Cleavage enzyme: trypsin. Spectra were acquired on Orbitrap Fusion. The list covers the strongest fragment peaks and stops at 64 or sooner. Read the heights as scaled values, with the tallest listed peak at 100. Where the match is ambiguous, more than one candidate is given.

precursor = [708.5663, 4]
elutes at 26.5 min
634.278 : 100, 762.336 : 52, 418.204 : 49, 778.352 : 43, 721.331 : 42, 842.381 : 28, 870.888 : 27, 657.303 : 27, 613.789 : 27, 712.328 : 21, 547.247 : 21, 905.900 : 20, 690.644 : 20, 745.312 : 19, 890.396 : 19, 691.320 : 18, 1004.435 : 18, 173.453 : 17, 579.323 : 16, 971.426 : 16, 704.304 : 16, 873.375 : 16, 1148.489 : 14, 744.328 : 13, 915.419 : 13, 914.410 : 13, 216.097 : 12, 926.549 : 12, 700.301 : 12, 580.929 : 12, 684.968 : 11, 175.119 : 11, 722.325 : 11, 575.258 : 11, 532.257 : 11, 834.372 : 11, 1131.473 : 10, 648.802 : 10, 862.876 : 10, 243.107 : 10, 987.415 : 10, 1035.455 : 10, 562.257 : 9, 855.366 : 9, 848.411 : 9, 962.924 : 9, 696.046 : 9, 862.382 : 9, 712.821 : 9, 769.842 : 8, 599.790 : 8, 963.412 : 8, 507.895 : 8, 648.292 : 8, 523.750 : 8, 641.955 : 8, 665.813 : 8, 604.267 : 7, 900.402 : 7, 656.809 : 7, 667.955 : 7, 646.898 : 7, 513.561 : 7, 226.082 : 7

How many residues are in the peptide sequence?
It contains 25 residues.

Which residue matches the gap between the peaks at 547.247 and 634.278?
Difference 87.031, in line with serine (S) (residue mass 87.032).

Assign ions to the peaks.
175.119 y1 +R; 418.204 y4 +GGE; 547.247 y5 +E; 634.278 y6 +S; 762.336 y7 +Q; 890.396 y8 +Q; 1004.435 y9 +N; 1148.489 y11 +GS; 216.097 b2 +SQ; 848.411 b7; 532.257 b9^2+ +TN; 613.789 b10^2+ +Y; 657.303 b11^2+ +S; 721.331 b12^2+ +Q; 778.352 b13^2+ +N; 842.381 b14^2+ +Q; 870.888 b15^2+ +G; 580.929 b15^3+; 914.410 b16^2+ +S; 971.426 b17^2+ +N; 1035.455 b18^2+ +Q; 690.644 b18^3+; 744.328 y7-H2O; 745.312 y7-NH3; 873.375 y8-NH3; 987.415 y9-NH3; 1131.473 y11-NH3; 648.292 b11-H2O^2+; 712.328 b12-H2O^2+; 712.821 b12-NH3^2+; 769.842 b13-NH3^2+; 862.382 b15-NH3^2+; 905.900 b16-NH3^2+; 962.924 b17-NH3^2+; 704.304 precursor-NH3^4+; 243.107 int. QN; 700.301 int. PHTNYS; 862.876 b15-NH3^2+ iso1

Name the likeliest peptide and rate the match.
SQQNRPHTNYSQNQGSNQQSEGGER
Estimated confidence: very high, 99%
Lower-ranked matches: nothing close

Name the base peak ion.
That's y6 at m/z 634.278, in other words the last 6 residues (SEGGER), charge 1+.

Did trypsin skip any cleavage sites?
No.

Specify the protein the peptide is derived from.
Transcription termination factor Rho (rho, A0ABV1D0Q7, Enterocloster hominis), residues 163 to 187.

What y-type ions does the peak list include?
y1, y4, y5, y6, y7, y8, y9 and y11.